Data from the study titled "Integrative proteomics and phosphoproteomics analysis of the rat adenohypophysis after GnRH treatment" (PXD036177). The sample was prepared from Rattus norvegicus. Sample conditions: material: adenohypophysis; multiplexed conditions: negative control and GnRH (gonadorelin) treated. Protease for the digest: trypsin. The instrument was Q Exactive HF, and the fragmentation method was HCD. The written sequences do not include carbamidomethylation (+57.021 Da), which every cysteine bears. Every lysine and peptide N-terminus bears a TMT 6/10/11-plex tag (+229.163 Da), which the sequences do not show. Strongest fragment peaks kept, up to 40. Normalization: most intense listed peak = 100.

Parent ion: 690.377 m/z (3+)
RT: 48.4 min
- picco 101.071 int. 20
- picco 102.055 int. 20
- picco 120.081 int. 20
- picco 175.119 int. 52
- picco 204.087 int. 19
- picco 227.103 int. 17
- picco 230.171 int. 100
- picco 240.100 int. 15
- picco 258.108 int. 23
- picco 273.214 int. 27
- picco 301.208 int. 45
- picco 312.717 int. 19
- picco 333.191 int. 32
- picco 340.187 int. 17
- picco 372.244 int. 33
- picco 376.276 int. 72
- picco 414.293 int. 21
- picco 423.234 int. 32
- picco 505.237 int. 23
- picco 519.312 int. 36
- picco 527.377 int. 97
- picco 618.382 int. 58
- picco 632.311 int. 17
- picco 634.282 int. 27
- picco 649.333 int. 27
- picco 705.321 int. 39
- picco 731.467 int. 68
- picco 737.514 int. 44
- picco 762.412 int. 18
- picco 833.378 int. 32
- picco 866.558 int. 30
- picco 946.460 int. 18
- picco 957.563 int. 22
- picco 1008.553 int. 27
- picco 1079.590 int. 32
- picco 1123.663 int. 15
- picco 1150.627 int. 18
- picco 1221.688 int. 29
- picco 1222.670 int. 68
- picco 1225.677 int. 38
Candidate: ALLPLEQELQAEGDGTR (prob. 99%)
Modified residues: only the fixed ones | Theoretical neutral mass: 2068.1003 Da | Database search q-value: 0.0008 | Source protein: Peroxisome biogenesis factor 10 (Pex10, D3ZC81) | Protein positions: 107-123 | Order not shown by the fragments: P4-L5, Q7-E8, G13-D14, G15-T16
Assignments:
| m/z | ion |
|---|---|
| 230.171 | tag ion |
| 527.377 | b3 |
| 175.119 | y1 |
| 301.208 | b1 |
| 737.514 | b5 |
| 705.321 | y7 |
| 333.191 | y3 |
| 833.378 | y8 |
| 866.558 | b6 |
| 634.282 | y6 |
| 273.214 | a1 |
| 505.237 | y5 |
| 258.108 | int. AEG |
| 414.293 | b2 |
| 101.071 | imm Q |
| 102.055 | imm E |
| 946.460 | y9 |
| 340.187 | int. PLE |
| 1123.663 | b8 |
| 240.100 | int. AEG-H2O |